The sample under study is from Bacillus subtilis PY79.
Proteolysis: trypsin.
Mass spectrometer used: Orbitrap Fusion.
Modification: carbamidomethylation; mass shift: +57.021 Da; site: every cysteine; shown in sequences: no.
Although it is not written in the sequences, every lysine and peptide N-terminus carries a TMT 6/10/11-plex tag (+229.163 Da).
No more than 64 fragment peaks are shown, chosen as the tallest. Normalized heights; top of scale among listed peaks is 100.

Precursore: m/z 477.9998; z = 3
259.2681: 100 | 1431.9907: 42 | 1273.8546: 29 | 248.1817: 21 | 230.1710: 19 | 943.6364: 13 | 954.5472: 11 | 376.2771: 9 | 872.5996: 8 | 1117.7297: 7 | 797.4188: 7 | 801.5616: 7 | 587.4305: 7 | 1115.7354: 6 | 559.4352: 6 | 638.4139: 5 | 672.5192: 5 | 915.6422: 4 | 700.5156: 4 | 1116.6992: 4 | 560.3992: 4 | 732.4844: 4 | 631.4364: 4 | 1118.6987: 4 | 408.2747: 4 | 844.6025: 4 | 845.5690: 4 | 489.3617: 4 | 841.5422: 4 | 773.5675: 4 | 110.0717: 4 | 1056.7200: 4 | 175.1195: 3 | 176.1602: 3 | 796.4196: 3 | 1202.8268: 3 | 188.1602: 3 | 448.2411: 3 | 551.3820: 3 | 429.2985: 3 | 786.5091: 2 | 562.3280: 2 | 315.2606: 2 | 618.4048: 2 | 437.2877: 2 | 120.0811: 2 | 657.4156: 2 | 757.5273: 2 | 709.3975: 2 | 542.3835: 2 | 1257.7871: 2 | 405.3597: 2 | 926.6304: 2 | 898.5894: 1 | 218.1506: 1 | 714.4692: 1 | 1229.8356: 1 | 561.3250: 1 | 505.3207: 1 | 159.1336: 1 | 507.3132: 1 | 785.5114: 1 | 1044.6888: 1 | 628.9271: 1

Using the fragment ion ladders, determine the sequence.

Precursor m/z = 477.9998, charge = 3+, neutral mass = 1430.978 Da.

The y-ion series, read from the C-terminus, with a start of 19.018 (water plus a proton):
y1 376.2771: +357.2593 = K(+229.16)
y2 489.3617: +113.0846 = L/I
y3 560.3992: +71.0375 = A
y4 631.4364: +71.0372 = A
y5 732.4844: +101.0480 = T
y6 845.5690: +113.0846 = L/I
What remains between the final y ion and the whole peptide (MH+)? 586.42 = K(+229.16) with the terminal +229.16

We read the b series from the N-terminus, starting from a proton (1.007):
b1 587.4305: +586.4232 = K(+229.16) with the terminal +229.16
b2 700.5156: +113.0851 = L/I
b3 801.5616: +101.0460 = T
b4 872.5996: +71.0380 = A
b5 943.6364: +71.0368 = A
b6 1056.7200: +113.0836 = L/I
Step from the final b ion to the whole peptide (MH+ - H2O): 357.25 = K(+229.16)

Matched peptide: KLTAAIK. Calculated mass: 1430.979 Da. The masses do not tell L from I, so that choice is not read from the ladders.

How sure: 99%
Identified fragments: p (1431.9907) | intact tag (230.1710) | b5 (943.6364) | y1 (376.2771) | b4 (872.5996) | b3 (801.5616) | b1 (587.4305) | a1 (559.4352) | a2 (672.5192) | a5 (915.6422) | b2 (700.5156) | y3 (560.3992) | y5 (732.4844) | y4 (631.4364) | a4 (844.6025) | y6 (845.5690) | y2 (489.3617) | a3 (773.5675) | b6 (1056.7200) | y5-H2O (714.4692)